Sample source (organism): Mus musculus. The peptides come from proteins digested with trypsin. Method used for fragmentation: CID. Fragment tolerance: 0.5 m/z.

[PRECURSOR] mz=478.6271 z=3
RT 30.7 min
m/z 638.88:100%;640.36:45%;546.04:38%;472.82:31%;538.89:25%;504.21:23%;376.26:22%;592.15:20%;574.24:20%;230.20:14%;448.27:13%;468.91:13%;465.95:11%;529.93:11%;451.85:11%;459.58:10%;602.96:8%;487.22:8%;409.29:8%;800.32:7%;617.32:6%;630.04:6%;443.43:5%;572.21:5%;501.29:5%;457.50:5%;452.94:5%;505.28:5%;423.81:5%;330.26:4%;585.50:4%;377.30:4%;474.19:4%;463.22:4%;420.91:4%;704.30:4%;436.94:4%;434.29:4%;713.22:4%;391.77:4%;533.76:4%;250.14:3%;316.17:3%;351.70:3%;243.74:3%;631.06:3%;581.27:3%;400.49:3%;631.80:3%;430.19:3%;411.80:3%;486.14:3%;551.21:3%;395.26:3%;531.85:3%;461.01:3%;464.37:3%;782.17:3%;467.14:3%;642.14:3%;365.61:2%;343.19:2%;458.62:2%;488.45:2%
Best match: [TMT6plex]-LRC[Carbamidomethyl]ASIQK[TMT6plex]
How sure: 99%
Modified residues: a TMT 6/10/11-plex tag on the N-terminus, carbamidomethylation on C3 and a TMT 6/10/11-plex tag on K8; Elemental formula: C56[13C]8H114N16[15N]2O16S; Calculated monoisotopic mass: 1432.8590 Da; Precursor mass error: +0.3 ppm; Matched intensity: 26%; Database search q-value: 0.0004; Source protein: Albumin (ALB, P02769); Protein's organism: Bos taurus; Precursor neutral mass: 1432.859 Da; Order not shown by the fragments: R2-A4
Assigned peaks: b1 (343.19), y1 (376.26), y1 13C (377.30), b6++ (465.95), prec-H2O+++ (472.82), y2 (504.21), y2 13C (505.28), b7++ (529.93), y7++ (546.04), y3 (617.32), y4 (704.30)